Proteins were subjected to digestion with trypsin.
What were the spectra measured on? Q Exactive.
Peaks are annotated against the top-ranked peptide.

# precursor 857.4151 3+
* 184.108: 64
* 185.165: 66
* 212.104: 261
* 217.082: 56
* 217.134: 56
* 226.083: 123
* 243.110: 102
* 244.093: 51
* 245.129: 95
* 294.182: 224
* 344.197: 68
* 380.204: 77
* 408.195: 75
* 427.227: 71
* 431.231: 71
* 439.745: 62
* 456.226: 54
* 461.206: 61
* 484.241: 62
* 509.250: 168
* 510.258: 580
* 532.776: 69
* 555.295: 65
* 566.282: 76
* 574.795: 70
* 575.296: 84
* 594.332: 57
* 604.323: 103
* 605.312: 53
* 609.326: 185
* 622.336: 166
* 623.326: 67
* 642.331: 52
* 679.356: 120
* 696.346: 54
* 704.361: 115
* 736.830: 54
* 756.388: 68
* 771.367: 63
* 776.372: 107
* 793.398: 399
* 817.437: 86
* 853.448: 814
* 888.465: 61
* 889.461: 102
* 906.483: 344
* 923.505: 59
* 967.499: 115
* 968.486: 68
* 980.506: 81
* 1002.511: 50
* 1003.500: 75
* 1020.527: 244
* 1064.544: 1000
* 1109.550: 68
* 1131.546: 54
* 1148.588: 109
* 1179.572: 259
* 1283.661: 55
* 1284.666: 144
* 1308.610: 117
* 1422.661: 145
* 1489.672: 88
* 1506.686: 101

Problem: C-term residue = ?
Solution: Lysine, symbol K.

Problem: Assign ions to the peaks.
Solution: 294.182 [y(2)], 510.258 [y(4)], 609.326 [y(5)], 756.388 [y(6)], 853.448 [y(7)], 427.227 [y(7) 2+], 967.499 [y(8)], 1064.544 [y(9)], 532.776 [y(9) 2+], 1179.572 [y(10)], 1308.610 [y(11)], 1422.661 [y(12)], 509.250 [b(5)], 622.336 [b(6)], 679.356 [b(7)], 793.398 [b(8)], 906.483 [b(9)], 1020.527 [b(10)], 1148.588 [b(11)], 574.795 [b(11) 2+], 696.346 [b(13) 2+], 1506.686 [b(14)], 604.323 [b(6)-H2O], 605.312 [b(6)-NH3], 776.372 [b(8)-NH3], 888.465 [b(9)-H2O], 889.461 [b(9)-NH3], 1002.511 [b(10)-H2O], 1003.500 [b(10)-NH3], 1131.546 [b(11)-NH3], 566.282 [b(11)-NH3 2+], 1489.672 [b(14)-NH3], 184.108 [internal PN-CO], 212.104 [internal PN], 217.082 [internal SE], 217.134 [internal PF-CO], 226.083 [internal NE-H2O], 243.110 [internal NQ], 244.093 [internal NE], 245.129 [internal PF], 344.197 [internal PFV], 431.231 [internal PFVS], 456.226 [internal PNPF], 555.295 [internal PNPFV], 642.331 [internal PNPFVS], 575.296 [b(11) 2+ iso1]

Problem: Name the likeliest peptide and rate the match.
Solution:
* GVNHTLGNLNQNEDPNPFVSEFK (prob. 99%)

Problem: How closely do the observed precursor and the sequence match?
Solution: Theory gives m/z 857.4139; the error is then +1.5 ppm.

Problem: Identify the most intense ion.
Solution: At m/z 1064.544: y(9), corresponding to the last 9 residues (PNPFVSEFK), charge 1+.